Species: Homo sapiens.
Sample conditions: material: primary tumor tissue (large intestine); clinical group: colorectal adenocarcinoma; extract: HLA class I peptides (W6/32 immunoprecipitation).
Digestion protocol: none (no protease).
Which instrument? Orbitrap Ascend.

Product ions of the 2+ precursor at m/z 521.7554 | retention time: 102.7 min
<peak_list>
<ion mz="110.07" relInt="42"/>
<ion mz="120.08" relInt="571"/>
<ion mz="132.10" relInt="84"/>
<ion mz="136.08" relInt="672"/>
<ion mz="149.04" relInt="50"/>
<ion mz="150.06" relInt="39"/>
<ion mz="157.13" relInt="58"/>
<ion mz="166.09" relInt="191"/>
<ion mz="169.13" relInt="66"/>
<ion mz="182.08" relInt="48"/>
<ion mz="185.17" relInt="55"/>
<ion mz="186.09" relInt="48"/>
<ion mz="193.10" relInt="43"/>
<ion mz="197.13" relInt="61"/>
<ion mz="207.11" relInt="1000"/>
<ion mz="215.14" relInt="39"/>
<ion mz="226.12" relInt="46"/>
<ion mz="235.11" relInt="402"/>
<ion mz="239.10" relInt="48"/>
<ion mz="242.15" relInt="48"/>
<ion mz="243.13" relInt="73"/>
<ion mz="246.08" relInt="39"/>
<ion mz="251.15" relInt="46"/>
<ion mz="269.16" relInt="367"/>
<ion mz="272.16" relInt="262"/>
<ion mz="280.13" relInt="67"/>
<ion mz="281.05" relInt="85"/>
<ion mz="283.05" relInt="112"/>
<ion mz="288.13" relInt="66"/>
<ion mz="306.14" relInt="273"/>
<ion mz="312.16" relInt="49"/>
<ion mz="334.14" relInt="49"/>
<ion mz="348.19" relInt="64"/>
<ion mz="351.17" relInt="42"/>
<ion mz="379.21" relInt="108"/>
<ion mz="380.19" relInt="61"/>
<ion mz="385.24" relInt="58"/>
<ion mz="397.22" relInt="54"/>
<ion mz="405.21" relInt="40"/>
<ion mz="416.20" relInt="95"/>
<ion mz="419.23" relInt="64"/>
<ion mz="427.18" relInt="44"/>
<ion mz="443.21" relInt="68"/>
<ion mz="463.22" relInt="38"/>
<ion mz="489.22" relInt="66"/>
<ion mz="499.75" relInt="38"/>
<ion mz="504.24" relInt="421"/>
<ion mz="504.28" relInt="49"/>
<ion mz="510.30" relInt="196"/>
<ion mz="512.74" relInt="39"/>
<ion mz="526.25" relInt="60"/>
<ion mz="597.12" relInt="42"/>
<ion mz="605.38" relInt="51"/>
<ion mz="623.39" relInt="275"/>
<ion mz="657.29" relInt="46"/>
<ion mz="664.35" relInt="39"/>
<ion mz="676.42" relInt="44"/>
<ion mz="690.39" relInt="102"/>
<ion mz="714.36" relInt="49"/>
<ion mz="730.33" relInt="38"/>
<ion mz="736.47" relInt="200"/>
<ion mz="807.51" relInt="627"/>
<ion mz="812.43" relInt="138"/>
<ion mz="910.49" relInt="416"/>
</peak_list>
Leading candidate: AYLGVGMANF (firm, 99%)
Modifications: none
Elemental formula: C48H71N11O13S
Matched intensity: 36%
Cleavages seen: 7 of 9
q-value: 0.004
Protein's organism: Homo sapiens
Precursor neutral mass: 1041.496 Da
Identified fragments:
| m/z | ion |
|---|---|
| 120.08 | imm. F |
| 136.08 | imm. Y |
| 166.09 | y1 |
| 207.11 | a2 |
| 235.11 | b2 |
| 280.13 | y2 |
| 334.14 | y3-NH3 |
| 348.19 | b3 |
| 351.17 | y3 |
| 405.21 | b4 |
| 504.28 | b5 |
Looks chimeric with: AYALLLQHL (2+), giving y1 132.10, y2 269.16, b3 306.14, y3 397.22, b4 419.23, y4 510.30, y5 623.39, y6 736.47, y7 807.51